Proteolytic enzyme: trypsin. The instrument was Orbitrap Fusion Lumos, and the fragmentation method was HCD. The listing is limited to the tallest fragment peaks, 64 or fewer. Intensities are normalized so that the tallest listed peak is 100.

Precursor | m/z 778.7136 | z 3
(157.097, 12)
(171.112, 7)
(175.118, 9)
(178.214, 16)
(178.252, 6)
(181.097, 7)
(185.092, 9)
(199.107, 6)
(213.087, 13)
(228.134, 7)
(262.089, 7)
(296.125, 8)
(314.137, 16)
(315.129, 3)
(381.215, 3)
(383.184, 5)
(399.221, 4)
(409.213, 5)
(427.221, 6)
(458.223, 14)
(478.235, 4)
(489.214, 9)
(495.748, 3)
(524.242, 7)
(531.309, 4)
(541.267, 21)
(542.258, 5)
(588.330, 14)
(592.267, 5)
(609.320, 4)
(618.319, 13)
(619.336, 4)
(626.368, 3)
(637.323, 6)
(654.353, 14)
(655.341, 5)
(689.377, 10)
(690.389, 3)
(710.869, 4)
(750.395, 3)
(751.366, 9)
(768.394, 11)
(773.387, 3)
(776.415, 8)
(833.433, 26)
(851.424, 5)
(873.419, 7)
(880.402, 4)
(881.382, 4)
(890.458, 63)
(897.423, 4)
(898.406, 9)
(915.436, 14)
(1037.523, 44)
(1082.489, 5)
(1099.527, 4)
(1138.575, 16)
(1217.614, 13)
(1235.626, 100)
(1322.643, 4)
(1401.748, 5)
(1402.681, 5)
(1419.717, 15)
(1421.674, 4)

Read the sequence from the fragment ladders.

Neutral mass 2333.119 Da (precursor m/z 778.7136, 3+).

The y series is read from the C-terminus and starts from water plus a proton (19.018):
y1 175.118: +156.100 = R
y ion 531.309: +356.191 = a gap of unknown composition
y ion 588.330: +57.021 = G
y ion 689.377: +101.047 = T
y ion 776.415: +87.038 = S
y ion 833.433: +57.018 = G
y ion 890.458: +57.025 = G
y ion 1037.523: +147.065 = F
y ion 1138.575: +101.052 = T
y ion 1235.626: +97.051 = P
y ion 1322.643: +87.017 = S
Mass difference, last y ion to MH+: 1011.48 = a gap of unknown composition

The b series is read from the N-terminus and starts from a proton (1.007):
b2 213.087: +212.080 = a gap, perhaps D + P
b3 314.137: +101.050 = T
b4 427.221: +113.084 = L/I
b5 541.267: +114.046 = N
b6 654.353: +113.086 = L/I
b7 768.394: +114.041 = N
b8 915.436: +147.042 = M(+15.99)
b10 1099.527: +184.091 = a gap, perhaps P + S

b 915.436 plus y 1322.643 differs from the neutral mass plus two protons by 97.05 = P

What the steps support is <212.080>TLNLNM(ox)PSPTFGGSTG<356.191>R; they leave the rest open. Mass does not tell L from I, so L stands for either.

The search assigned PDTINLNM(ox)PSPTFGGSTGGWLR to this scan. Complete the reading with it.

The gap of 212.080 is PD, calculated 212.080.
The gap of 356.191 is GWL, calculated 356.185.
Its calculated mass is 2333.111 Da, and the precursor gives 2333.119.

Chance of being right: 99%
Ions assigned: 175.118 (y1), 181.097 (int PT-H2O), 185.092 (a2), 199.107 (int PT), 213.087 (b2), 262.089 (int NM(ox)), 296.125 (b3-H2O), 314.137 (b3), 409.213 (b4-H2O), 427.221 (b4), 489.214 (int NLNM(ox)), 524.242 (b5-NH3), 531.309 (y4), 541.267 (b5), 588.330 (y5), 609.320 (y12-H2O++), 618.319 (y12++), 637.323 (b6-NH3), 654.353 (b6), 689.377 (y6), 750.395 (b7-H2O), 751.366 (b7-NH3), 768.394 (b7), 776.415 (y7), 833.433 (y8), 873.419 (y9-NH3), 890.458 (y9), 897.423 (b8-H2O), 898.406 (b8-NH3), 915.436 (b8), 1037.523 (y10), 1082.489 (b10-NH3), 1099.527 (b10), 1138.575 (y11), 1217.614 (y12-H2O), 1235.626 (y12), 1322.643 (y13), 1402.681 (y14-NH3), 1419.717 (y14)